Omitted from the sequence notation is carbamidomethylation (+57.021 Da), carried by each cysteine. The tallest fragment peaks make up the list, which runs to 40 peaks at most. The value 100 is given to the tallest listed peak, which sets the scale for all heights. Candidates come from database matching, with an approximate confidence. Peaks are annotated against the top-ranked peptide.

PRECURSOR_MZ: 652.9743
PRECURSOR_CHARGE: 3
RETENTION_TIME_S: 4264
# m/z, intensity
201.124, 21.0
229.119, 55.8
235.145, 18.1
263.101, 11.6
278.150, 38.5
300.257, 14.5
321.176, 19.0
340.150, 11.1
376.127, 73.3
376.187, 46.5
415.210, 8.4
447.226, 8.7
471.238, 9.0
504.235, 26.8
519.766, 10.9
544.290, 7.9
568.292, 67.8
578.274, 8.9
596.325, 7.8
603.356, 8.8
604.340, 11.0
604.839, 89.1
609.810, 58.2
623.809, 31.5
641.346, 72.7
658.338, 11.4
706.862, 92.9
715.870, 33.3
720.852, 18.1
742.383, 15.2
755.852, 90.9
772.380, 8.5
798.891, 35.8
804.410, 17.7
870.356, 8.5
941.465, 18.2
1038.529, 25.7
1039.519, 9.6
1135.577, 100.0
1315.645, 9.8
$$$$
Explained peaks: 201.124 is a2 | 229.119 is b2 | 263.101 is int DF | 321.176 is y5++ | 376.127 is int PPT(ph) | 376.187 is b3 | 447.226 is b4 | 471.238 is y7++ | 519.766 is y8++ | 544.290 is y4 | 568.292 is y9++ | 609.810 is b11-H3PO4++ | 641.346 is y5 | 706.862 is b13-H3PO4++ | 742.383 is y13-H3PO4++ | 755.852 is b13++ | 804.410 is y6 | 941.465 is y7 | 1038.529 is y8 | 1135.577 is y9 | 1315.645 is b12-H3PO4
Suggested sequence: LDFAPPT(ph)PPHYPPHER(+6) [99%]
Calculated monoisotopic mass: 1955.9027 Da
Error: -0.8 ppm
Bonds covered: 10 of 15
From protein: Dynein axonemal assembly factor 5 (DNAAF5, Q86Y56)
Species: Homo sapiens
Neutral mass: 1955.901 Da

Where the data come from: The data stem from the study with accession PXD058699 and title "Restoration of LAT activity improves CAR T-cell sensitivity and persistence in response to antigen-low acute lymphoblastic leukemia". Material from Homo sapiens was analysed. Conditions of this sample: strain: Jurkat (CD22BBz CAR clone) co-incubated with NALM6; material: cells; time: 15 min co-incubation; extract: phosphopeptides (TiO2 and Fe-NTA enrichment); fraction: high pH fraction 5. enzyme=trypsin. Setup: Q Exactive HF-X, HCD.